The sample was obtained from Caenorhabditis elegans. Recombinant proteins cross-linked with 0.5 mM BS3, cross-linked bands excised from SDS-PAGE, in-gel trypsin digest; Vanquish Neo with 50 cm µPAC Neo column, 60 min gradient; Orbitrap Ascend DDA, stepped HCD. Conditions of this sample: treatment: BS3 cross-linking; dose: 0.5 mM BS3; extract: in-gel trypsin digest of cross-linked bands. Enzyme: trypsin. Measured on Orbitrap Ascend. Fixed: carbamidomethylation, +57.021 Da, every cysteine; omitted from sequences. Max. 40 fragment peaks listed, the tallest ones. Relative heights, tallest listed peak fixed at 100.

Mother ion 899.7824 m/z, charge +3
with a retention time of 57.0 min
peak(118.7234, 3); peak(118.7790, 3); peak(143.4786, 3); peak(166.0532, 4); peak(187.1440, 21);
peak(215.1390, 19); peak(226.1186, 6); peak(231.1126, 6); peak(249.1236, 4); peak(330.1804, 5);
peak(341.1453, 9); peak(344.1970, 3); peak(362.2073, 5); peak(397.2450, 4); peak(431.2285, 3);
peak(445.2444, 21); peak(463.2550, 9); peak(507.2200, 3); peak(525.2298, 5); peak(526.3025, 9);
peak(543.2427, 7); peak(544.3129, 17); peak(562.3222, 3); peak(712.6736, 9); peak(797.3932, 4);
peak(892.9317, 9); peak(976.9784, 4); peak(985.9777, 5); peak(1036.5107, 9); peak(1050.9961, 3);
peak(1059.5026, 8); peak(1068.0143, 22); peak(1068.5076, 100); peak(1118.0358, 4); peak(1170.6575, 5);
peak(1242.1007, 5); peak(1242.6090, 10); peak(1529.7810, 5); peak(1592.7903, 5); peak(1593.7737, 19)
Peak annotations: 166.0532: y1; 187.1440: a2; 215.1390: b2; 226.1186: internal PQ; 231.1126: internal FT-H2O; 249.1236: internal FT; 341.1453: internal PQD; 344.1970: b3-H2O; 362.2073: b3; 445.2444: b4-H2O; 463.2550: b4; 543.2427: internal PQDTT; 544.3129: b5-H2O; 562.3222: b5; 797.3932: y15^2; 1036.5107: y20-CH4SO^2; 1059.5026: y20-H2O^2; 1068.5076: y20^2; 1118.0358: y21^2; 1242.1007: y23^2; 1242.6090: y23^2 M+1; 1593.7737: y15
Match: TIFTVPQDTTPGATSNDLHHLVSVM[+15.9949]
Probability correct: 0.60
Other contenders: TIFTVPQDTTP[+15.9949]GATSNDLHHLVSVM, 0.25
Protein match: Condensin complex subunit 1 (dpy-28, Q9U2M1)